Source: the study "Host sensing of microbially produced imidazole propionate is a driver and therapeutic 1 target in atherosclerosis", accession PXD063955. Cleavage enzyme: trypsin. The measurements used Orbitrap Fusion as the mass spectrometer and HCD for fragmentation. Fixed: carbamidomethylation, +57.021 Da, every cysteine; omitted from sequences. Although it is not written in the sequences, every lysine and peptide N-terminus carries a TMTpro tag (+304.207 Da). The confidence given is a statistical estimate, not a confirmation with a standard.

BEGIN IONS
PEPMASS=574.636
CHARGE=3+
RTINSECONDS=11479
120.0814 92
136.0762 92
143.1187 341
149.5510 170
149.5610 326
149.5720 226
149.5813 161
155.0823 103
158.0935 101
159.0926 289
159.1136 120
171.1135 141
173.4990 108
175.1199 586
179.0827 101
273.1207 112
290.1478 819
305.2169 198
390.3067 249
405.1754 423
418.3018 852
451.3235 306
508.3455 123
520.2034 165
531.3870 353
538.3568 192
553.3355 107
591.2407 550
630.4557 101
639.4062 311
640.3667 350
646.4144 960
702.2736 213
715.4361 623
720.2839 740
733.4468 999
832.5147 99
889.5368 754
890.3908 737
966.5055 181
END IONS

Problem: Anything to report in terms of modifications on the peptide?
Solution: None.

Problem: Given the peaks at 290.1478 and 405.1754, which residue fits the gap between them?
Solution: A difference of 115.0276 is observed; it matches aspartate (D), residue mass 115.0269.

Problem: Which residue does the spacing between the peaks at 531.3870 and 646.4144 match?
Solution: The gap is 115.0274, which matches aspartate (D), residue mass 115.0269.

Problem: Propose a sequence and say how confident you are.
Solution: {"ILDSVGIEADDDR": "99%"}

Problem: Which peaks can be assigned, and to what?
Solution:
175.1199  y1
290.1478  y2
405.1754  y3
520.2034  y4
591.2407  y5
720.2839  y6
890.3908  y8
418.3018  b1
531.3870  b2
646.4144  b3
733.4468  b4
832.5147  b5
889.5368  b6
158.0935  y1-NH3
273.1207  y2-NH3
702.2736  y6-H2O
715.4361  b4-H2O
390.3067  a1
143.1187  int(GI-CO)
171.1135  int(GI)
305.2169  cleaved tag

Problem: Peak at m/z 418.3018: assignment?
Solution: m/z 418.3018 is assigned as b1, that is, the first residue (I), charge 1+.

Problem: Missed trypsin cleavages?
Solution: None were missed.

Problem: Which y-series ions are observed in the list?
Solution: y1, y2, y3, y4, y5, y6 and y8.

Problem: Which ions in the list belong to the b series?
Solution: b1, b2, b3, b4, b5 and b6.